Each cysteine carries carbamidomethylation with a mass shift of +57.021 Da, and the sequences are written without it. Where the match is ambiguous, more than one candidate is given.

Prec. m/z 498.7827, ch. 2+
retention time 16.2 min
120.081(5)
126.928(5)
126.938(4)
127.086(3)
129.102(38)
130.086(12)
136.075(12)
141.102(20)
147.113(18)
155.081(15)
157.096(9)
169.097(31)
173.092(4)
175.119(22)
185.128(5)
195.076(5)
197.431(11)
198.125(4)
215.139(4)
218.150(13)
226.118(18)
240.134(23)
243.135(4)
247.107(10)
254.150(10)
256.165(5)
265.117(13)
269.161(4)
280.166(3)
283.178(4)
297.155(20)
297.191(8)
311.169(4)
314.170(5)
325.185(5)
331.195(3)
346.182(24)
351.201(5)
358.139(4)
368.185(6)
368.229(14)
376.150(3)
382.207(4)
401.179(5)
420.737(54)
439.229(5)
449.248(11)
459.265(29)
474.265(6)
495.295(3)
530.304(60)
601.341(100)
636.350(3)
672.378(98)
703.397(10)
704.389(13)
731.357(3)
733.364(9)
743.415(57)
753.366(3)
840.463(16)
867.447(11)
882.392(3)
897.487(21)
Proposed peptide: VGPAAAAIGNR 0.99
Cleavages seen: 9 of 10 | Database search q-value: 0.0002 | Order taken from the database: G9-N10
Assignments:
127.09 → internal GP-28
129.10 → a_2
141.10 → internal PA-28
155.08 → internal GP
157.10 → b_2
169.10 → internal PA
175.12 → y_1
185.13 → internal AI
226.12 → internal GPA
240.13 → internal PAA
254.15 → b_3
256.17 → internal AAI
297.16 → internal GPAA
297.19 → a_4
311.17 → internal PAAA
325.19 → b_4
346.18 → y_3
382.21 → internal PAAAA
420.74 → y_9^2+
449.25 → y_10^2+
459.27 → y_4
495.30 → internal PAAAAI
530.30 → y_5
601.34 → y_6
672.38 → y_7
743.42 → y_8
840.46 → y_9
897.49 → y_10

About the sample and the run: The proteins were cleaved with trypsin. Peptides were fragmented with HCD.